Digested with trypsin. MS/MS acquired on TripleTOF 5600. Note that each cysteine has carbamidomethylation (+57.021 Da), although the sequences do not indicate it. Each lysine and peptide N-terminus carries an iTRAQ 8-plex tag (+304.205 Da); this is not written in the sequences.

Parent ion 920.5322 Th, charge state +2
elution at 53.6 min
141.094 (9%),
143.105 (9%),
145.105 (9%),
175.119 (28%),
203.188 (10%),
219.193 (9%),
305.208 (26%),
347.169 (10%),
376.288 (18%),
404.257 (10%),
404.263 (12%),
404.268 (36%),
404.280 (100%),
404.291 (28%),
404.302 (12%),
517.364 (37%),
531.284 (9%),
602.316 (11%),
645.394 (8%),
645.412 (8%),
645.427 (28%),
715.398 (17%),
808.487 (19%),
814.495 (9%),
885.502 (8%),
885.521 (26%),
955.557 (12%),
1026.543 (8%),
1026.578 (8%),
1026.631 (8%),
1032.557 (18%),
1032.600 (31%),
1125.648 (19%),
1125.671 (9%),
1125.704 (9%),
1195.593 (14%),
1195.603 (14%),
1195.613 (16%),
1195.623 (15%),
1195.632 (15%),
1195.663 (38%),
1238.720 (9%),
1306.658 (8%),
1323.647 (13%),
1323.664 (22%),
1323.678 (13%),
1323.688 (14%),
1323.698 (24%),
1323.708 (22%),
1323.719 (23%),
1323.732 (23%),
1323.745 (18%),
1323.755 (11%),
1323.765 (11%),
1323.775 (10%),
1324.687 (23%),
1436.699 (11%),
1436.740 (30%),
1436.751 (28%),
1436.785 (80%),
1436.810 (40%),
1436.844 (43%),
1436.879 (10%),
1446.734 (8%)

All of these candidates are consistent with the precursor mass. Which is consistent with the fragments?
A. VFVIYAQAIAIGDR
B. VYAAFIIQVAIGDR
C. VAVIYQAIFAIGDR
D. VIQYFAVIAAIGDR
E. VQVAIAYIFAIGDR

VIQYFAVIAAIGDR, option D.

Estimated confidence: high
Ions assigned:
y1	175.119
y3	347.169
y5	531.284
y6	602.316
y7	715.398
y9	885.521
y10	1032.600
y11	1195.632
y12	1323.708
y13	1436.785
b1	404.280
b2	517.364
b3	645.427
b4	808.487
b5	955.557
b6	1026.578
b7	1125.671
y12-NH3	1306.658
a1	376.288